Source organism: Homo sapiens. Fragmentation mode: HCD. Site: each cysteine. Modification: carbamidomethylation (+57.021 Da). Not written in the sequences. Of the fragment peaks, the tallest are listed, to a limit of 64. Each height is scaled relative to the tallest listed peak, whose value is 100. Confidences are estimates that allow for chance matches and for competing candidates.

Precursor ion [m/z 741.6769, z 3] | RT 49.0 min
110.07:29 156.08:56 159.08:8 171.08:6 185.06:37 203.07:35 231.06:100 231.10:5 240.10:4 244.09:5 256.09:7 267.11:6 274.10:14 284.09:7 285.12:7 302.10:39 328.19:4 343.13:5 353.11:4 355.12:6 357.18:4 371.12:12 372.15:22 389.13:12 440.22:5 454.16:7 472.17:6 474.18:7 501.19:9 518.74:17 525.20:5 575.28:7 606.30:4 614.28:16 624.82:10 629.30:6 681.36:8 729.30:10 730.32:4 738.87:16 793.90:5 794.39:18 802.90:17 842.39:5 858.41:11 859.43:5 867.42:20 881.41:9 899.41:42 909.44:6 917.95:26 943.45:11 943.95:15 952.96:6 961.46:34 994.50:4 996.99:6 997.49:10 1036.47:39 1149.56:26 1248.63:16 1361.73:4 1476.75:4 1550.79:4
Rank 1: DDASTEQDIVLHGLDLESEH
Chance of being right: 99%
Modifications: none
Theoretical neutral mass: 2221.9975 Da
Precursor error: +5.1 ppm
Protein match: Kinesin-like protein KIF16B (KIF16B, Q96L93)
Position in protein: 483-502
Observed mass: 2222.009 Da
Ion assignments: 110.07 immonium H, 156.08 y1, 159.08 AS internal, 203.07 a2, 231.06 b2, 231.10 TE internal, 244.09 QD internal, 267.11 y2-H2O, 274.10 a3, 284.09 b3-H2O, 285.12 y2, 302.10 b3, 328.19 DIV internal, 357.18 QDI internal, 371.12 b4-H2O, 372.15 y3, 389.13 b4, 472.17 b5-H2O, 474.18 TEQD internal, 501.19 y4, 518.74 y9(2+), 575.28 y10(2+), 614.28 y5, 624.82 y11(2+), 681.36 y12(2+), 729.30 y6, 738.87 y13(2+), 793.90 y14-H2O(2+), 794.39 y14-NH3(2+), 802.90 y14(2+), 842.39 y7, 858.41 y15-H2O(2+), 867.42 y15(2+), 881.41 y8-H2O, 899.41 y8, 909.44 y16-NH3(2+), 917.95 y16(2+), 952.96 y17-NH3(2+), 961.46 y17(2+), 996.99 y18(2+), 997.49 y18(2+) isotope, 1036.47 y9, 1149.56 y10, 1248.63 y11, 1476.75 y13